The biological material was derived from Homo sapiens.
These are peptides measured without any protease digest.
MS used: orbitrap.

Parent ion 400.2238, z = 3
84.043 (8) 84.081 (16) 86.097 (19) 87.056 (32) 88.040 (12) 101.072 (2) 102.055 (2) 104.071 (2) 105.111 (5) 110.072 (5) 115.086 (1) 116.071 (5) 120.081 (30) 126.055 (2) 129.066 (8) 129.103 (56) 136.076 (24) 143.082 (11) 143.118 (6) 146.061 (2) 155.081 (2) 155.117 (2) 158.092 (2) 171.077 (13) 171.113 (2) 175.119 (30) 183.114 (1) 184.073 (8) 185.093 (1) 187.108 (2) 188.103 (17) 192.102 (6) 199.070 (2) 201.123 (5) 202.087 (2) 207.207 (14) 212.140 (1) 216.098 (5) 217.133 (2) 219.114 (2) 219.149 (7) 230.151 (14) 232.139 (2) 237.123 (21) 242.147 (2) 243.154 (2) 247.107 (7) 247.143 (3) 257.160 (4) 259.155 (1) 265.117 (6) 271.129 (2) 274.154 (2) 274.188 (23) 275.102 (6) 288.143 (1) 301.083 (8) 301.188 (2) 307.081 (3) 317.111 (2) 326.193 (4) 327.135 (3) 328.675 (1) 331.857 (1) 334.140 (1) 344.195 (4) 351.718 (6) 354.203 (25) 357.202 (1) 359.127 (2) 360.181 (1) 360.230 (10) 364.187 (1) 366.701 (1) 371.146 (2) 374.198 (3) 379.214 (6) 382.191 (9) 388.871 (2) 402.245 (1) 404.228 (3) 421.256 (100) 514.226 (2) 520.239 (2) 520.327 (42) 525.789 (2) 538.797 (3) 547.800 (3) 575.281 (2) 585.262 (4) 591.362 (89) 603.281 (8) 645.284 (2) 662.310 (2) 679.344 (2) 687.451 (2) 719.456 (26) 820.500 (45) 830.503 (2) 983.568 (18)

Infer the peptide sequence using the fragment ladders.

Precursor at m/z 400.2238 and 3+, hence neutral mass 1197.650 Da.

Take water plus a proton (19.018) as the start and read the y series from the C-terminus:
y1 175.119: +156.101 = R
y2 274.188: +99.069 = V
y3 421.256: +147.068 = F
y4 520.327: +99.071 = V
y5 591.362: +71.035 = A
y6 719.456: +128.094 = K
y7 820.500: +101.044 = T
y8 983.568: +163.068 = Y
From the last y ion to the intact peptide (MH+): 215.09 = a mass that would fit N + T, or Q + S

b series from the N-terminal end, starting value H+ (1.007):
b2 216.098: +215.091 = a mass that would fit N + T, or Q + S
b 679.344: +463.246 = a gap (residues unknown)

What the steps support is [215.091 Da]YTKAVFVR; they leave the rest open.

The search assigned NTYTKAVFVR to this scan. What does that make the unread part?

215.091 = NT (calculated 215.091)
The whole peptide comes to 1197.651 Da, against 1197.650 measured.

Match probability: 0.99
Identified fragments: 84.081 -> K-NH3 immonium | 87.056 -> a1 | 120.081 -> F immonium | 136.076 -> Y immonium | 143.118 -> int. AV-CO | 158.092 -> y1-NH3 | 171.113 -> int. AV | 175.119 -> y1 | 188.103 -> a2 | 199.070 -> b2-NH3 | 212.140 -> int. TK-H2O | 216.098 -> b2 | 219.149 -> int. VF-CO | 230.151 -> int. TK | 237.123 -> int. TY-CO | 247.107 -> int. TY-H2O | 247.143 -> int. VF | 257.160 -> y2-NH3 | 265.117 -> int. TY | 274.188 -> y2 | 301.188 -> int. TKA | 351.718 -> y6-NH3++ | 360.230 -> y6++ | 402.245 -> y7-NH3++ | 404.228 -> y3-NH3 | 421.256 -> y3 | 520.327 -> y4 | 591.362 -> y5 | 662.310 -> b6-NH3 | 679.344 -> b6 | 719.456 -> y6 | 820.500 -> y7 | 983.568 -> y8